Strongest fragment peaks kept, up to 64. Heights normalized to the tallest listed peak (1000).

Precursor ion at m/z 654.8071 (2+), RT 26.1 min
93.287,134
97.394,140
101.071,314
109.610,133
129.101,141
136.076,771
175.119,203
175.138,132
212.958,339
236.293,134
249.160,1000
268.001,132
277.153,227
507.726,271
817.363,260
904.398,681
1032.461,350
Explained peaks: y1 +R at 175.12, y6 at 817.36, y7 +S at 904.40, y8 +Q at 1032.46, b2 +YL at 277.15, y8-18^2+ at 507.73, a2 at 249.16, imm Q at 101.07, imm Y at 136.08
Assignment: YLQSNNNNWR
Assignment confidence: high
Not ruled out: none found
Molecular formula: C56H81N19O18 | Monoisotopic mass: 1307.6007 Da | Precursor mass error: -0.8 ppm | Share of listed intensity explained: 76% | Bonds covered: 4 of 9 | Protein: E3 ubiquitin-protein ligase HUWE1 (HUWE1, A0AAA9SGA6) | Position in protein: 1658-1667 | Taxon: Bos taurus | Observed mass: 1307.600 Da | Stretches of unproven order: Y1-L2, N5-W9

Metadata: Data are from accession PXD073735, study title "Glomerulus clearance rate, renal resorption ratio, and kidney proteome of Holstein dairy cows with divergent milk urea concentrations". The sample originates from Bos taurus. Sample conditions: strain: German Holstein; material: kidney cortex and medulla; medium: total mixed ration, 15% crude protein. The proteins underwent trypsin digestion. The experiment used Q Exactive HF as its mass spectrometer.